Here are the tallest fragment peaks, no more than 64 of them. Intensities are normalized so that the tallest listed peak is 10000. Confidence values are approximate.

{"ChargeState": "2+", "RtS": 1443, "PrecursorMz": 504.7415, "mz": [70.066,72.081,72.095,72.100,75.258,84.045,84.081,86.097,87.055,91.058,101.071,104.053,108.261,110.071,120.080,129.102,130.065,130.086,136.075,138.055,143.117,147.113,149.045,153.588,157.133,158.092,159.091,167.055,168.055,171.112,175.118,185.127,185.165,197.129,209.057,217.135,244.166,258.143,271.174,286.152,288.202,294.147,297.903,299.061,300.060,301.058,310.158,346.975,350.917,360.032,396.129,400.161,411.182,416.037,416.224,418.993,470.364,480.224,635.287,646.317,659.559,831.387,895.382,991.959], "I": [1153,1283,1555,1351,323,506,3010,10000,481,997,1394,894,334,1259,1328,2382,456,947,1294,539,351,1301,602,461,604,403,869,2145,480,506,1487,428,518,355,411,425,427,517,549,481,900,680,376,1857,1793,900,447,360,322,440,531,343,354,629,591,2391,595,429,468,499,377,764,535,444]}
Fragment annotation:
mz,ion
147.11,y1+
294.15,y2+
480.22,y3+
895.38,y7+
171.11,b2+
129.10,y1-H2O+
130.09,y1-NH3+
646.32,y5-CH4SO+
411.18,y6-NH3++
143.12,a2+
271.17,a3+
84.05,imm. E-H2O
84.08,imm. K-NH3
86.10,imm. L/I
101.07,imm. Q
104.05,imm. M
159.09,imm. W
Interpretation: IGQTEWM[Oxidation]K
Conf.: very strong
Lower-ranked matches: none
Molecular formula: C44H69N11O14S
Precursor error: -6.1 ppm
Matched intensity: 41%
Bonds covered: 5 of 7
Species: Nitrospira moscoviensis

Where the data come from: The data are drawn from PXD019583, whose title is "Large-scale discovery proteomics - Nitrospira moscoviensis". The sample material stems from Nitrospira moscoviensis. Experimental condition: run type: fraction series; strain: M-1; genome: NZ_CP011801.1; material: cells; medium: NOB mineral salts medium with nitrite; setting: membrane bioreactor, steady state; extract: soluble protein fraction, high pH reversed-phase fractionated; fraction: high pH fraction 4. The peptides result from digestion with trypsin. MS/MS acquired on Q Exactive.